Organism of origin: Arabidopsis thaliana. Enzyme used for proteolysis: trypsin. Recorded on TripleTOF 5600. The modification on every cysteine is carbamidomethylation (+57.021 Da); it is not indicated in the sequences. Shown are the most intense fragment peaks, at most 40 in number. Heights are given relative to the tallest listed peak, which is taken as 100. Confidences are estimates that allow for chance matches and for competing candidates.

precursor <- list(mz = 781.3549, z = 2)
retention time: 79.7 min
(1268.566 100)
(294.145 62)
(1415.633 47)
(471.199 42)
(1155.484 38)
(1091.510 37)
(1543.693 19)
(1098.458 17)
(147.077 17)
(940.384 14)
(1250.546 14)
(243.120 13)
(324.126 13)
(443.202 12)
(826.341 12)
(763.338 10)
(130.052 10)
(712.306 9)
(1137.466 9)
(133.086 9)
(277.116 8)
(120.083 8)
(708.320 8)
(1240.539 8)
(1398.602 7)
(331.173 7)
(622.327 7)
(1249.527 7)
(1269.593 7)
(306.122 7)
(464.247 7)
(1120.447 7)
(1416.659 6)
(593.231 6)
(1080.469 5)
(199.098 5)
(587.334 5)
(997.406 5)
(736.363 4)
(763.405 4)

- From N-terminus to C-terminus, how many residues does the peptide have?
  It contains 15 residues.

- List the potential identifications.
  1. HADFPGSNNGTGLFQ, 99%

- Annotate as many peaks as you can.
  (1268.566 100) [b13]
(294.145 62) [y2]
(1415.633 47) [b14]
(471.199 42) [b4]
(1155.484 38) [b12]
(1091.510 37) [y11]
(1543.693 19) [?]
(1098.458 17) [b11]
(147.077 17) [y1]
(940.384 14) [b9]
(1250.546 14) [b13-H2O]
(243.120 13) [?]
(324.126 13) [b3]
(443.202 12) [a4]
(826.341 12) [b8]
(763.338 10) [?]
(130.052 10) [y1-NH3]
(712.306 9) [b7]
(1137.466 9) [b12-H2O]
(133.086 9) [?]
(277.116 8) [y2-NH3]
(120.083 8) [imm. F]
(708.320 8) [b14^2]
(1240.539 8) [?]
(1398.602 7) [b14-NH3]
(331.173 7) [?]
(622.327 7) [y6]
(1249.527 7) [?]
(1269.593 7) [?]
(306.122 7) [b3-H2O]
(464.247 7) [y4]
(1120.447 7) [?]
(1416.659 6) [?]
(593.231 6) [?]
(1080.469 5) [?]
(199.098 5) [?]
(587.334 5) [?]
(997.406 5) [b10]
(736.363 4) [y7]
(763.405 4) [?]

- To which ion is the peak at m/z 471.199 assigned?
  At m/z 471.199: b4, corresponding to the first 4 residues (HADF), charge 1+.